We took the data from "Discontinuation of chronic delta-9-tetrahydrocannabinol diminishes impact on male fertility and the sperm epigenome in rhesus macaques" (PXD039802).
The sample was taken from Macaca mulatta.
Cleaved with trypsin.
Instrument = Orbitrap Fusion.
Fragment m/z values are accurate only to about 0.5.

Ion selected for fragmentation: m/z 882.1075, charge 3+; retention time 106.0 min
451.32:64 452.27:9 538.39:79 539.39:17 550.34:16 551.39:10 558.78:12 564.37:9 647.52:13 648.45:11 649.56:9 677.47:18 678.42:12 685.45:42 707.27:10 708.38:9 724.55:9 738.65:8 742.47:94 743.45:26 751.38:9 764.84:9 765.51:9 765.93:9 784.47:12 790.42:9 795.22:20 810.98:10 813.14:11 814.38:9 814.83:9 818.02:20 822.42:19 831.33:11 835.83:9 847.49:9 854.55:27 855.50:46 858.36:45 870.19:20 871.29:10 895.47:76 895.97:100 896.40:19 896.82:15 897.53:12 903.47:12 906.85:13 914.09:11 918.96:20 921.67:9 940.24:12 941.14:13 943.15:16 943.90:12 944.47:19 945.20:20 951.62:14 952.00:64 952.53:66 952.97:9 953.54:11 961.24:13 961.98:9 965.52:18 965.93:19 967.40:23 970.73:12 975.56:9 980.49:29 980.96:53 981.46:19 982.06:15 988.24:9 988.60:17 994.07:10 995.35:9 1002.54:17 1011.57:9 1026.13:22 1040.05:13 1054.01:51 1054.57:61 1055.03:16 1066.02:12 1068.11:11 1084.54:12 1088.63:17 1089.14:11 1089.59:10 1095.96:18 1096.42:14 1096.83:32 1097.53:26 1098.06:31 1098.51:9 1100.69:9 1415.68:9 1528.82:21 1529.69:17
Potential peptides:
1. [+304.2071]-LSC[+57.0215]MTNC[+57.0215]EDINFLGFSK[+304.2071] (99%)
Mods: a TMTpro tag on the N-terminus, carbamidomethylation on C3, carbamidomethylation on C7 and a TMTpro tag on K17; Calculated mass: 2643.2992 Da; Precursor error: +0.6 ppm; Cleavages seen: 9 of 16; Order not fixed by the main ion series: L1-N6, C7-D9
Ion assignments: y1 451.32; y2 538.39; y3 685.45; y4 742.47; y5 855.50; y6 1002.54; b6 1011.57; b9 1415.68; b10²⁺ 764.84; b12²⁺ 895.47; b13²⁺ 952.00; b14²⁺ 980.49; b15²⁺ 1054.01; b16²⁺ 1097.53; y1 13C 452.27; y2 13C 539.39; y4 13C 743.45